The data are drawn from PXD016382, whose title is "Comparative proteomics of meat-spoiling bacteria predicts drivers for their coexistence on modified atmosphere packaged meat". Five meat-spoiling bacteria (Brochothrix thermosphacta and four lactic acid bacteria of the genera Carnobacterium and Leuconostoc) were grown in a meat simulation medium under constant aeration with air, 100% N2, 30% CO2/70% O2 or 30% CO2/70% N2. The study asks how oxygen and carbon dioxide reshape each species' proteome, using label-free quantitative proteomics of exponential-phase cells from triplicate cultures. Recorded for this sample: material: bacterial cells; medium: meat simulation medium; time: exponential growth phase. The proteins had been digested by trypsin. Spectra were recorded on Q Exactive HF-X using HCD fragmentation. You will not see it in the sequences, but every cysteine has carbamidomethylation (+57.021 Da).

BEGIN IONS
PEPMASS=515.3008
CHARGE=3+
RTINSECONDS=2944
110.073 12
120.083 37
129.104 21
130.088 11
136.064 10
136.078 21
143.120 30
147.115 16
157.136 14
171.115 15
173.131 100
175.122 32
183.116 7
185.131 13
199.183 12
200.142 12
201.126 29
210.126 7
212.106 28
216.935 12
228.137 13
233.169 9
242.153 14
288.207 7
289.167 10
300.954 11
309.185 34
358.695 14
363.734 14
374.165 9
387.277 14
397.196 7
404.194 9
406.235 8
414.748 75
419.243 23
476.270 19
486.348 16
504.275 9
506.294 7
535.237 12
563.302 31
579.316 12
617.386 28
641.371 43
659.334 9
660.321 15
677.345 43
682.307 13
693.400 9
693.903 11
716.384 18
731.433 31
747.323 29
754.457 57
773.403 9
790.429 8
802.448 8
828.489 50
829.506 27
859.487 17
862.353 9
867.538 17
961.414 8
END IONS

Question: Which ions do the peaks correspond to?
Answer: 754.457 b6, 641.371 b5, 677.345 y6, 120.083 immonium F, 175.122 y1, 563.302 y5, 419.243 y3, 476.270 y4, 867.538 b7, 660.321 y6-NH3, 199.183 a2, 773.403 y7-NH3, 659.334 y6-H2O, 790.429 y7, 210.126 y3++

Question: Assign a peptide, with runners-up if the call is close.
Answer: LLREEILNSGPFR (0.99)

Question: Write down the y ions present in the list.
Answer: y1, y3, y4, y5, y6 and y7.

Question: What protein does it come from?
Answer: MerR family transcriptional regulator (CNY62_12175, A0A291C0R1, Brochothrix thermosphacta), residues 95 to 107 (other genes whose proteins hold it: 1).

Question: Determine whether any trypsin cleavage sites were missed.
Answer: 1 altogether: after R3.

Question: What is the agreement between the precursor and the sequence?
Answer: The calculated m/z equals 515.2912; accordingly, the error equals +18.6 ppm.